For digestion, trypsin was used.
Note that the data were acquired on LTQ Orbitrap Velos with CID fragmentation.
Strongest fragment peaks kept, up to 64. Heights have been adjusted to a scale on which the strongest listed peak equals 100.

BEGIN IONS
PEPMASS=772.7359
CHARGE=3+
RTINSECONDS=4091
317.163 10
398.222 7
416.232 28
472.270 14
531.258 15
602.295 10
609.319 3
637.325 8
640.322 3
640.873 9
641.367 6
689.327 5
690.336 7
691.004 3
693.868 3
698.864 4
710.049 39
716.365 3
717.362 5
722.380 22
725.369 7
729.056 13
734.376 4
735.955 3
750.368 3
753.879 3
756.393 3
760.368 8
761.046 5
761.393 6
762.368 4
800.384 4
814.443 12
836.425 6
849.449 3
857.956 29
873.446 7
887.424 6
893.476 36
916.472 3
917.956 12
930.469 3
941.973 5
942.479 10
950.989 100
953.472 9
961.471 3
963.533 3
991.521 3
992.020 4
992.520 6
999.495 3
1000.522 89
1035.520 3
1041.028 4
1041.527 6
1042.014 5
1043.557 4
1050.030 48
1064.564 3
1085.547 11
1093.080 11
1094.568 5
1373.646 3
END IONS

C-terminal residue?
Lysine, K.

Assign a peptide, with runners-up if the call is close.
MGKVDASALGIGGTDILNRNDAK (firm)

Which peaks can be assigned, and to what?
* 317.163 = b3
* 398.222 = b4-H2O
* 416.232 = b4
* 472.270 = y8^2+
* 531.258 = b5
* 602.295 = b6
* 637.325 = y12^2+
* 689.327 = b7
* 693.868 = y13^2+
* 710.049 = y21^3+
* 717.362 = y6
* 722.380 = y14^2+
* 729.056 = y22^3+
* 760.368 = b8
* 814.443 = y16^2+
* 849.449 = y17-NH3^2+
* 857.956 = y17^2+
* 873.446 = b9
* 893.476 = y18^2+
* 930.469 = b10
* 942.479 = y19-NH3^2+
* 950.989 = y19^2+
* 991.521 = y20-H2O^2+
* 992.020 = y20-H2O^2+ isotope
* 992.520 = b20^2+
* 1000.522 = y20^2+
* 1041.028 = b21-H2O^2+
* 1041.527 = y9-NH3
* 1043.557 = b11
* 1050.030 = b21^2+
* 1064.564 = y21^2+
* 1085.547 = b22^2+
* 1093.080 = y22^2+